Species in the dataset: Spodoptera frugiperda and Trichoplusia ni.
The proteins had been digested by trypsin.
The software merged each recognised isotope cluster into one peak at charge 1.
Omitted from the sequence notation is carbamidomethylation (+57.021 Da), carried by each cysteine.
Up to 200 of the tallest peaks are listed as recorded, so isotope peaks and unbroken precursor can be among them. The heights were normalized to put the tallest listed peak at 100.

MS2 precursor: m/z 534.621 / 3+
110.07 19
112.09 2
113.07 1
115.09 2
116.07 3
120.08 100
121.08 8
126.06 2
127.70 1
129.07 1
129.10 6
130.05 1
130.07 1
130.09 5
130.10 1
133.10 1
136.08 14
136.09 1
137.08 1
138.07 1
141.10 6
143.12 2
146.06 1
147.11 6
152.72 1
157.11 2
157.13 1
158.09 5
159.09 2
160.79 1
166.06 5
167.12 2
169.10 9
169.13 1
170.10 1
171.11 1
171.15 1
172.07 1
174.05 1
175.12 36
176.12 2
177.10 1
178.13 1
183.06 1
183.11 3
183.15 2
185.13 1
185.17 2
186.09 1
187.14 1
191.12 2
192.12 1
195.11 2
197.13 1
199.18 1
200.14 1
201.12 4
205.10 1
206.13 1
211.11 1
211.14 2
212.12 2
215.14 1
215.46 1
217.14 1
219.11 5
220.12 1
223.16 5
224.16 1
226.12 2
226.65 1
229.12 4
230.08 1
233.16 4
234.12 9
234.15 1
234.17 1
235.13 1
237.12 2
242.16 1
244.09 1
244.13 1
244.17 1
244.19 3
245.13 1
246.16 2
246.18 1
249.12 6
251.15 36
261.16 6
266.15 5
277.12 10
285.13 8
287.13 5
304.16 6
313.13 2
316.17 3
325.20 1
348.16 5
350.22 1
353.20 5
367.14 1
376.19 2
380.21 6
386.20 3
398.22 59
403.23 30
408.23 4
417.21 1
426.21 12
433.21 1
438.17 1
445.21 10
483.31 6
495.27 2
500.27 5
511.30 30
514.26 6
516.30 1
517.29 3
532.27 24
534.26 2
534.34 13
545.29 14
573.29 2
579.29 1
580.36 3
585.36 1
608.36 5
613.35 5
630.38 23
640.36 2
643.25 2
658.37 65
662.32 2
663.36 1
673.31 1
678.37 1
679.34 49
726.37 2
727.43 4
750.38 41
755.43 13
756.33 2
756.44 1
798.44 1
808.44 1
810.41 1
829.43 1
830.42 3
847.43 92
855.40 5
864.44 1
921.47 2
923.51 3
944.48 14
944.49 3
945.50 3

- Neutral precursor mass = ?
  The m/z less the proton mass (1.00728), all multiplied by 3, is 1600.841 Da.

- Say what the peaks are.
  y1+ +R 175.12 | y2+ +E 304.16 | y3+ +V 403.23 | y4+ +E 532.27 | y5+ +F 679.34 | y6+ +A 750.38 | y7+ +P 847.43 | y8+ +P 944.48 | b2+ +LH 251.15 | b3+ +F 398.22 | b4+ +L 511.30 | b5+ +F 658.37 | b6+ +P 755.43 | b8+ +PA 923.51 | y1-H2O+ 157.11 | y1-NH3+ 158.09 | y2-NH3+ 287.13 | y3-NH3+ 386.20 | y4-H2O+ 514.26 | y5-NH3+ 662.32 | y7-H2O+ 829.43 | b3-H2O+ 380.21 | b5-H2O+ 640.36 | a2+ 223.16 | a4+ 483.31 | a5+ 630.38 | a6+ 727.43 | internal PA-CO 141.10 | internal PP-CO 167.12 | internal PA 169.10 | internal AF-CO 191.12 | internal PP 195.11 | internal EV-CO 201.12 | internal EV-H2O 211.11 | internal AF 219.11 | internal EV 229.12 | internal FL-CO 233.16 | internal FP 245.13 | internal FE-CO 249.12 | internal FL 261.16 | internal PPA 266.15 | internal FE 277.12 | internal HF 285.13 | internal PAF 316.17 | internal AFE 348.16 | internal FEV 376.19 | internal FLF 408.23 | internal PAFE 445.21 | internal HFLF 545.29 | H immonium 110.07 | R-NH3 immonium 112.09 | F immonium 120.08 | F immonium 13C 121.08 | internal PA 13C 170.10 | y1+ 13C 176.12 | internal AF-CO 13C 192.12 | internal AF 13C 220.12 | a2+ 13C 224.16 | internal FL-CO 13C 234.17

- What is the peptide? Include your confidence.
  LHFLFPPAFEVER
Reliability: very strong, 99%

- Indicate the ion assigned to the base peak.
  m/z 120.08 corresponds to F immonium, i.e. the immonium ion of phenylalanine.

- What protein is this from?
  Nucleoporin 88 (LOC118275097, A0A9R0DT70, Spodoptera frugiperda), residues 72 to 84.